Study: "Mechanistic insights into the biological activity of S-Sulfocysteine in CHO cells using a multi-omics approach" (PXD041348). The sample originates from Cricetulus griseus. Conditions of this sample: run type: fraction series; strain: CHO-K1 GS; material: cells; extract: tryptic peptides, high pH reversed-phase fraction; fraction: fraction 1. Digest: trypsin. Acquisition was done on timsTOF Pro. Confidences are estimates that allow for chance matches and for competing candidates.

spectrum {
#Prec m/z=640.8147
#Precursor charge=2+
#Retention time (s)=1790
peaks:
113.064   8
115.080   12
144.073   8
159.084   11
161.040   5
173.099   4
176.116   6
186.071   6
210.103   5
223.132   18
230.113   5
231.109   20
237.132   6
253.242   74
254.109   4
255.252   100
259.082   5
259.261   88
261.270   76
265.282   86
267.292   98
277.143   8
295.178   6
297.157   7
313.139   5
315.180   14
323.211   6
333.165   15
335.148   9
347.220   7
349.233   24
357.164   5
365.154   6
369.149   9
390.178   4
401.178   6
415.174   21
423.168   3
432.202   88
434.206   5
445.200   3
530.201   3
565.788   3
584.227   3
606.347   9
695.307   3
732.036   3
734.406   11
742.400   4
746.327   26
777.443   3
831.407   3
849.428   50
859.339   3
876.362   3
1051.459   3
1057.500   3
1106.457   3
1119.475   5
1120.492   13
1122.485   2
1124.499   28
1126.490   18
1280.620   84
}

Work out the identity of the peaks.
mz,ion
335.148,y2+
365.154,y6-NH3++
415.174,y3-NH3+
432.202,y3+
530.201,y4-NH3+
606.347,b3+
734.406,b4+
746.327,y6+
831.407,b5-H2O+
849.428,b5+
1280.620,prec+

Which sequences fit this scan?
1. (tmtpro)-TEAQDPC(cam)R - good

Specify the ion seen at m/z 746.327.
Assignment for m/z 746.327: y6+, i.e. the last 6 residues (AQDPCR), charge 1+.

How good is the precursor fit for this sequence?
Calc. m/z 640.8148, error -0.2 ppm.